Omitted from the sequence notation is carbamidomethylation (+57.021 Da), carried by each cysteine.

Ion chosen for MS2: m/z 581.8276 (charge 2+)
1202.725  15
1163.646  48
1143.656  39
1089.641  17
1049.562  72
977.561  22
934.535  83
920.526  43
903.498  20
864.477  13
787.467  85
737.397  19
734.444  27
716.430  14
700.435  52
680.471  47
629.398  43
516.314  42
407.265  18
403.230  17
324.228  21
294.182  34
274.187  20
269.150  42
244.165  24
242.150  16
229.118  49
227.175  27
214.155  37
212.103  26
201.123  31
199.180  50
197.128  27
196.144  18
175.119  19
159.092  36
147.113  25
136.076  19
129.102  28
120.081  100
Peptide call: IDFSALLEVR
Confidence in the match: 99%
Formula: C53H87N13O16
Error: +1.1 ppm
Matched intensity: 50%
Bonds covered: 9 of 9
Specificity: one end was not made by the enzyme
Order not shown by the fragments: none
Peak annotations: Imm-F 120.081; y1 175.119; internal LL-CO 199.180; a2 201.123; internal LL 227.175; b2 229.118; y2 274.187; y3 403.230; y4 516.314; y5 629.398; y6 700.435; y7 787.467; y8 934.535; y9 1049.562

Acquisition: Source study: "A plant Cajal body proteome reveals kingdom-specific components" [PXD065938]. Biological source: Nicotiana benthamiana. Sample conditions: material: leaf nuclear fractions and isolated Cajal bodies; extract: fluorescence-activated sorted nuclei and particles, crosslink reversed; method: label-free, Orbitrap Exploris 480, top20 HCD; pooled peak list. The proteins had been digested by trypsin. Processing: isotope clusters collapsed and converted to charge 1; other peaks left as measured.